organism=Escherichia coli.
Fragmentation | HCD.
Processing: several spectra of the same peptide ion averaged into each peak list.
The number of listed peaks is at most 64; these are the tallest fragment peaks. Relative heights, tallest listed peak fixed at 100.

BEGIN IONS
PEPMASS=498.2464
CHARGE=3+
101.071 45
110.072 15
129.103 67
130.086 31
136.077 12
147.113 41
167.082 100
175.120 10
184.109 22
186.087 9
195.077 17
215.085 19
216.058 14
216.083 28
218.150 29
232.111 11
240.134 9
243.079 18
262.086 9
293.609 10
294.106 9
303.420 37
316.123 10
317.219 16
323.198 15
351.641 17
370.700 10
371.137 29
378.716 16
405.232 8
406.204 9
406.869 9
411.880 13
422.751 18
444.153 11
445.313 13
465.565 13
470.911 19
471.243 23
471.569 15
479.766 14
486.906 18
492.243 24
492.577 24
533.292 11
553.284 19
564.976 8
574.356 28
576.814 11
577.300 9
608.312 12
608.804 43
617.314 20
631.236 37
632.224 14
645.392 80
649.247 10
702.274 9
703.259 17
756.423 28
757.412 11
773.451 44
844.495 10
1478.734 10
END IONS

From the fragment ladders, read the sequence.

At charge 3+, a precursor m/z of 498.2464 gives a neutral mass of 1491.717 Da.

Start at 19.018 (water plus a proton) and follow the y series from the C-terminus:
y1 147.113: +128.095 = K
y2 218.150: +71.037 = A
y3 317.219: +99.069 = V
y4 445.313: +128.094 = K
y5 574.356: +129.043 = E
y6 645.392: +71.036 = A
y7 773.451: +128.059 = Q
y8 844.495: +71.044 = A
End of the y ladder to MH+: 648.23 = an unread stretch

The steps fix (648.23 Da)AQAEKVAK, where a mass stands for residues that they leave open.

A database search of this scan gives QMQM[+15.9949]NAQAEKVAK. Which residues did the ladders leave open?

648.23: QMQM[+15.9949]N, 648.236 by calculation
Calculated mass 1491.717 Da; observed 1491.717 Da.

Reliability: high, 99%
Explained peaks:
- y1, 147.113
- y2, 218.150
- y3, 317.219
- y4, 445.313
- y5, 574.356
- y6, 645.392
- y6²⁺, 323.198
- y7, 773.451
- y8, 844.495
- y8²⁺, 422.751
- y9²⁺, 479.766
- y10²⁺, 553.284
- y11²⁺, 617.314
- y11³⁺, 411.880
- b5, 649.247
- y1-H2O, 129.103
- y1-NH3, 130.086
- y7-NH3, 756.423
- y7-NH3²⁺, 378.716
- y11-H2O²⁺, 608.312
- y11-NH3²⁺, 608.804
- b2-NH3, 243.079
- b3-NH3, 371.137
- b5-H2O, 631.236
- b5-NH3, 632.224
- b6-H2O, 702.274
- b6-NH3, 703.259
- a1, 101.071
- a2, 232.111
- parent-H2O³⁺, 492.243
- parent-NH3³⁺, 492.577
- int NA, 186.087
- int M[+15.9949]N, 262.086